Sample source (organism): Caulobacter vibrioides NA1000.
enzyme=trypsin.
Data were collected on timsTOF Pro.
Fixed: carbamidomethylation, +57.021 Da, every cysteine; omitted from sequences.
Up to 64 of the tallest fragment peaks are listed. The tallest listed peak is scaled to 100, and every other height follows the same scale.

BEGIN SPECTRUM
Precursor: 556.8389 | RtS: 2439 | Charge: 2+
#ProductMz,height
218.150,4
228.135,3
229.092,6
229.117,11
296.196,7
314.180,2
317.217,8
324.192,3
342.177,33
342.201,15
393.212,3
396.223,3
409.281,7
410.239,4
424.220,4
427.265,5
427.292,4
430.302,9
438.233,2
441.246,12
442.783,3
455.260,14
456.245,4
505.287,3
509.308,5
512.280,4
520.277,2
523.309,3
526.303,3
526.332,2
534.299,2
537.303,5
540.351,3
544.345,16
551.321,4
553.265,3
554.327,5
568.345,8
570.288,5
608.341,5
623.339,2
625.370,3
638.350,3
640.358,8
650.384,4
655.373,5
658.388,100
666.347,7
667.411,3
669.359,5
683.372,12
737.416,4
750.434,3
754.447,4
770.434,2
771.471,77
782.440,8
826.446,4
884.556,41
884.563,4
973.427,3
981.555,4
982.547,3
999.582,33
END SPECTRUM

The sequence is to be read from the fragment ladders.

Precursor m/z 556.8389 at 2+ works out to 1111.663 Da neutral mass.

Beginning at water plus a proton (19.018), read the y ions from the C-terminus:
y2 218.150: +199.132 = maybe A + K; order not shown
y3 317.217: +99.067 = V
y4 430.302: +113.085 = L/I
y5 544.345: +114.043 = N
y6 658.388: +114.043 = N
y7 771.471: +113.083 = L/I
y8 884.556: +113.085 = L/I
y9 999.582: +115.026 = D
Step from the last y ion to MH+: 113.09 = L/I

b ladder, starting at 1.007 for a proton, read from the N-terminus:
b2 229.117: +228.110 = maybe D + L/I, or E + V, or M + P; order not shown
b3 342.201: +113.084 = L/I
b ion 683.372: +341.171 = a stretch of undetermined residues

Partial sequence: LDLLNNLV[199.132]. Any L could be I.

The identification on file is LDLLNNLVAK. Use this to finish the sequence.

199.132: AK, 199.132 by calculation
Whole peptide: calculated 1111.660 Da, measured 1111.663.

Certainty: 0.99
Fragment matches:
218.150 → y2+
228.135 → int. LN
229.092 → int. NN
229.117 → b2+
317.217 → y3+
324.192 → b3-H2O+
342.177 → int. LNN
342.201 → b3+
430.302 → y4+
441.246 → int. NNLV
442.783 → y8++
455.260 → int. LLNN
456.245 → int. DLLN
544.345 → y5+
551.321 → b5-H2O+
655.373 → a6+
658.388 → y6+
666.347 → b6-NH3+
683.372 → b6+
754.447 → y7-NH3+
771.471 → y7+
884.556 → y8+
982.547 → y9-NH3+
999.582 → y9+